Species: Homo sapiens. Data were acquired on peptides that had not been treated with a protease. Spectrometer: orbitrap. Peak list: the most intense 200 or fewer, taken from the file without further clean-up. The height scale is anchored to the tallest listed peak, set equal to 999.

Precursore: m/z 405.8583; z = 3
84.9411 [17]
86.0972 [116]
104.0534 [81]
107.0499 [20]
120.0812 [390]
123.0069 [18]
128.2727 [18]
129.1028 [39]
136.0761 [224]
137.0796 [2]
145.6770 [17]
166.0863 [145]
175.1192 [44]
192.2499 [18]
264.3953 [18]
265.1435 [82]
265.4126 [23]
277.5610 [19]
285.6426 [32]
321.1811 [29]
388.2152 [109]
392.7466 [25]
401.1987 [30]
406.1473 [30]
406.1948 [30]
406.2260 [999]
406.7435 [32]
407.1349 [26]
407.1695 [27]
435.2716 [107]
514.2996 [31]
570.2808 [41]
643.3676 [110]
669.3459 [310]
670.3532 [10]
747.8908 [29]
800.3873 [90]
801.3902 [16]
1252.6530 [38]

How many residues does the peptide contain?
9 amino acid residues.

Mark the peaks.
166.0863 [y1+ +F], 570.2808 [b4+], 285.6426 [b4++], 669.3459 [b5+ +V], 800.3873 [b6+ +M], 104.0534 [immonium M], 120.0812 [immonium F], 136.0761 [immonium Y], 137.0796 [immonium Y isotope], 670.3532 [b5+ isotope], 801.3902 [b6+ isotope]

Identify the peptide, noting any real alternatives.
{"FRHEVMYSF": "98%"}

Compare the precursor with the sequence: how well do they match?
By calculation the m/z is 405.8587, which means an error of -1.0 ppm.